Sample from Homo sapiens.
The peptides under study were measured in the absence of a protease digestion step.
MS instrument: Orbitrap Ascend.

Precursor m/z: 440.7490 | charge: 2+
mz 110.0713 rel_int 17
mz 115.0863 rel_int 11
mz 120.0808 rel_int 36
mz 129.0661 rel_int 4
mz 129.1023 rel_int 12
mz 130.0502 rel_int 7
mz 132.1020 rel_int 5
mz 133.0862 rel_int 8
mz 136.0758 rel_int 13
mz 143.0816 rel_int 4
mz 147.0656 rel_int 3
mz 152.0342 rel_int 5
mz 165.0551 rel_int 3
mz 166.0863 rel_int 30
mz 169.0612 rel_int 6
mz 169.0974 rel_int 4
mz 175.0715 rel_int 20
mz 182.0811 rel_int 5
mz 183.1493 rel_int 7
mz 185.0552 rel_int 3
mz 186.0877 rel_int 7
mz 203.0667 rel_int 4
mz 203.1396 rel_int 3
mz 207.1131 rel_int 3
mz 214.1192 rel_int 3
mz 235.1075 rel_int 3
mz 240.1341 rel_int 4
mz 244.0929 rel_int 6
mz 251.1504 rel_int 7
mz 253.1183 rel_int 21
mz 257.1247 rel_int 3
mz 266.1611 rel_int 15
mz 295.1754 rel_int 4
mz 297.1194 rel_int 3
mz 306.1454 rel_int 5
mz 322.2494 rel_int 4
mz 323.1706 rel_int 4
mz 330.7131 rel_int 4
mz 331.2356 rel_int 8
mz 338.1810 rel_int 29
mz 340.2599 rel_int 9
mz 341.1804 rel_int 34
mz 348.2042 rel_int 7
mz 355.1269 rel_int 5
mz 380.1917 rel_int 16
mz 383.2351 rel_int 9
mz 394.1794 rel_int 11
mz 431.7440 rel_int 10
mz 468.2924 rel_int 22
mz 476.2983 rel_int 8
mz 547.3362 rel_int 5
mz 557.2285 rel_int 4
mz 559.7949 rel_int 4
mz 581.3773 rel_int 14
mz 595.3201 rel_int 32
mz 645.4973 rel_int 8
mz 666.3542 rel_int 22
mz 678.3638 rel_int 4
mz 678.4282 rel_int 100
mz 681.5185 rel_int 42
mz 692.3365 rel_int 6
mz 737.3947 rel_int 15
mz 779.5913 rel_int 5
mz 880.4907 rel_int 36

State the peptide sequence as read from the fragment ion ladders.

Precursor at m/z 440.7490 and 2+, hence neutral mass 879.483 Da.

y series | from C-terminus | start H2O + H+ (19.018):
y1 132.1020: +113.0842 = L/I
y2 203.1396: +71.0376 = A
y3 331.2356: +128.0960 = K
y4 468.2924: +137.0568 = H
y5 581.3773: +113.0849 = L/I
y6 678.4282: +97.0509 = P
Whole peptide (MH+) minus the last y ion: 202.06 = possibly A + M, or C + V, or D + S

b ladder (N-terminus first), start = proton (1.007):
b2 203.0667: +202.0594 = possibly A + M, or C + V, or D + S
b ion 678.3638: +475.2971 = an unresolved gap
From the final b ion to the whole peptide (MH+ minus water): 184.12 = possibly A + L/I

Sequence with mass gaps: <gap 202.0594>PLHKAL. L is written for L/I.

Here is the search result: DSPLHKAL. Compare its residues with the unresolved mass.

202.0594: DS, 202.059 by calculation
Peptide mass: 879.481 Da (calculated).

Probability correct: 0.99
Ion assignments: 110.0713 -> H immonium | 132.1020 -> y1 | 175.0715 -> a2 | 185.0552 -> b2-H2O | 203.0667 -> b2 | 203.1396 -> y2 | 331.2356 -> y3 | 348.2042 -> internal-PLH | 383.2351 -> y7++ | 431.7440 -> p-H2O++ | 468.2924 -> y4 | 476.2983 -> internal-PLHK | 547.3362 -> internal-PLHKA | 581.3773 -> y5 | 678.3638 -> b6 | 678.4282 -> y6 | 880.4907 -> p